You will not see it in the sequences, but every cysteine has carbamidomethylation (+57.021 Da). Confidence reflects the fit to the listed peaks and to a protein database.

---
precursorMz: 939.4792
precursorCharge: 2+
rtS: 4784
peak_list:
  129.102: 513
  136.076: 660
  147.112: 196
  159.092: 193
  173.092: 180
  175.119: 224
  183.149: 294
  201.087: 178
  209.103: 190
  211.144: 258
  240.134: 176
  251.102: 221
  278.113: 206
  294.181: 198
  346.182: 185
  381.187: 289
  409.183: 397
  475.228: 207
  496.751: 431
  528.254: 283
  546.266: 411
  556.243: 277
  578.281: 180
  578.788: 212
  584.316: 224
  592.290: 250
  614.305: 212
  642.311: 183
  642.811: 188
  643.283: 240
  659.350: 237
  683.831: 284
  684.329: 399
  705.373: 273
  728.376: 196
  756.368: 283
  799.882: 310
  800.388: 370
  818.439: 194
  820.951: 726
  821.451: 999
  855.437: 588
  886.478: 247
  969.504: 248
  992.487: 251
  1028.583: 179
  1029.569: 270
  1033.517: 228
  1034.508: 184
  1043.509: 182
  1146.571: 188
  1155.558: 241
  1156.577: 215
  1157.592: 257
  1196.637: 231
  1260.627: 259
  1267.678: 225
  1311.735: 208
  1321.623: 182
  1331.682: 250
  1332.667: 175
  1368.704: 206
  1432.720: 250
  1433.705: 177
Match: FSPLTANLM(+15.99)NLLAENGR isolated at M+1, 0.75 or FSPLTAN(+0.98)LM(+15.99)NLLAENGR, 0.05
A deamidated peptide is hard to tell from a heavier isotope of the unmodified one.
Measured neutral mass: 1876.944 Da (M+1 peak)
Fragment annotation for the first candidate:
546.27	y5
528.25	y5-H2O
1260.63	y11
1331.68	b12
1432.72	y13
886.48	y8
659.35	y6
1196.64	y11-CH4SO
1033.52	y9
1267.68	y12-CH4SO
175.12	y1
475.23	y4
346.18	y3
642.31	y6-NH3

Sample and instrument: Taxonomy: Mus musculus. Enzymatic digestion was performed using trypsin. Recorded with HCD fragmentation (instrument: Q Exactive HF).